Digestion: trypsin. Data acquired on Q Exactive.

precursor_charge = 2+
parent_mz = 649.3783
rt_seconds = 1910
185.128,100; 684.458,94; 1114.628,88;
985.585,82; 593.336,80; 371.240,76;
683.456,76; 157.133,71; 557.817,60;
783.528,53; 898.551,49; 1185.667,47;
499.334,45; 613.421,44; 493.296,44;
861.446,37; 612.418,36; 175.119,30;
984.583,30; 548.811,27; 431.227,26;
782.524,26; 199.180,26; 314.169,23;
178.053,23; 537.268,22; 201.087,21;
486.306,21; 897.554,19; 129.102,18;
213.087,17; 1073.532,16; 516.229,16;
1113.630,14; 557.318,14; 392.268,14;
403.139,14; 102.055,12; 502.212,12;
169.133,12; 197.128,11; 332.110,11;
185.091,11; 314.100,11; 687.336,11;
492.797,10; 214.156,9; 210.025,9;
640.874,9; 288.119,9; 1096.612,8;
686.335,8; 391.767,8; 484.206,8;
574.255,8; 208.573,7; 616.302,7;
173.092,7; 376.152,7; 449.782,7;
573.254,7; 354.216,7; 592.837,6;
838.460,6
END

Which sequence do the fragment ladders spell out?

Precursor m/z 649.3783 at 2+ works out to 1296.742 Da neutral mass.

y series from the C-terminal end, starting value H2O + H+ (19.018):
y1 175.119: +156.101 = R
y3 371.240: +196.121 = a gap that fits P + V (order open)
y4 499.334: +128.094 = K
y5 612.418: +113.084 = L/I
y6 683.456: +71.038 = A
y7 782.524: +99.068 = V
y8 897.554: +115.030 = D
y9 984.583: +87.029 = S
y10 1113.630: +129.047 = E
Last y -> MH+ (whole peptide): 184.12 = a gap that fits A + L/I (order open)

b series, read from the N-terminus, starting from a proton (1.007):
b2 185.128: +184.121 = a gap that fits A + L/I (order open)
b3 314.169: +129.041 = E
b5 516.229: +202.060 = a gap that fits A + M, or D + S (order open)
b7 686.335: +170.106 = a gap that fits A + V, or G + L/I (order open)

That gives [184.121]ESDVALK[196.121]R; these steps do not settle the rest. L is written for L/I.

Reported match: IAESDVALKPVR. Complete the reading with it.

IA accounts for the 184.121 gap (calc. 184.121).
PV accounts for the 196.121 gap (calc. 196.121).
Calculated mass 1296.740 Da; observed 1296.742 Da.

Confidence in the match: 99%
Assignments: 102.06 is immonium E, 157.13 is a2, 175.12 is y1, 185.13 is b2, 288.12 is int AES, 314.10 is int ESD-H2O, 314.17 is b3, 332.11 is int ESD, 354.22 is y3-NH3, 371.24 is y3, 391.77 is y7++, 492.80 is y9++, 499.33 is y4, 516.23 is b5, 557.32 is y10++, 592.84 is y11++, 612.42 is y5, 683.46 is y6, 686.34 is b7, 782.52 is y7, 897.55 is y8, 984.58 is y9, 1096.61 is y10-NH3, 1113.63 is y10